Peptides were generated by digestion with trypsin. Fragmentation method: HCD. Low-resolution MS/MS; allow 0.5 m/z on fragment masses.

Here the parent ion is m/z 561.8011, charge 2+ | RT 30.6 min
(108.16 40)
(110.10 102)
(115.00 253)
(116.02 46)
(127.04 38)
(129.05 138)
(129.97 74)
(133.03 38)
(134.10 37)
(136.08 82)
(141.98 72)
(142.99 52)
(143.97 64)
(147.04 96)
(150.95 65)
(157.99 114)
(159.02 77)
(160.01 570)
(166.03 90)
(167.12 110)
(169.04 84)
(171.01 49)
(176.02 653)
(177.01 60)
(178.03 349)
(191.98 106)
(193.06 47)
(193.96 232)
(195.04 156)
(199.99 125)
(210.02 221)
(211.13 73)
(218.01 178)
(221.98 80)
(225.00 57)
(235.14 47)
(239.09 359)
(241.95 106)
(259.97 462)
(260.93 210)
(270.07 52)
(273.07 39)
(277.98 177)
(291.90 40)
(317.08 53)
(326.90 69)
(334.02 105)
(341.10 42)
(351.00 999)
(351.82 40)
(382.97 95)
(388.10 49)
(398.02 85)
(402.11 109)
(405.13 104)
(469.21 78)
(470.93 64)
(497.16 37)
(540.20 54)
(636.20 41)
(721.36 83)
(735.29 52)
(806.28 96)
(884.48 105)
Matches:
- THYYAVAVAK	90%
Monoisotopic mass: 1121.5869 Da
Mass error: +0.6 ppm
Neutral mass: 1121.588 Da
Cleavage: one end was not made by the enzyme
Residues the ladder does not order: T1-H2, Y4-A5
Ions assigned:
(108.16 40) (?)
(110.10 102) (immonium H)
(115.00 253) (?)
(116.02 46) (?)
(127.04 38) (?)
(129.05 138) (y1-H2O)
(129.97 74) (?)
(133.03 38) (?)
(134.10 37) (?)
(136.08 82) (immonium Y)
(141.98 72) (?)
(142.99 52) (?)
(143.97 64) (?)
(147.04 96) (y1)
(150.95 65) (?)
(157.99 114) (?)
(159.02 77) (?)
(160.01 570) (?)
(166.03 90) (?)
(167.12 110) (?)
(169.04 84) (?)
(171.01 49) (?)
(176.02 653) (?)
(177.01 60) (?)
(178.03 349) (?)
(191.98 106) (?)
(193.06 47) (?)
(193.96 232) (?)
(195.04 156) (?)
(199.99 125) (y2-H2O)
(210.02 221) (?)
(211.13 73) (?)
(218.01 178) (y2)
(221.98 80) (?)
(225.00 57) (?)
(235.14 47) (?)
(239.09 359) (b2)
(241.95 106) (?)
(259.97 462) (?)
(260.93 210) (?)
(270.07 52) (?)
(273.07 39) (?)
(277.98 177) (?)
(291.90 40) (?)
(317.08 53) (y3)
(326.90 69) (?)
(334.02 105) (?)
(341.10 42) (?)
(351.00 999) (?)
(351.82 40) (?)
(382.97 95) (?)
(388.10 49) (y4)
(398.02 85) (?)
(402.11 109) (b3)
(405.13 104) (?)
(469.21 78) (y5-H2O)
(470.93 64) (?)
(497.16 37) (?)
(540.20 54) (?)
(636.20 41) (b5)
(721.36 83) (y7)
(735.29 52) (b6)
(806.28 96) (b7)
(884.48 105) (y8)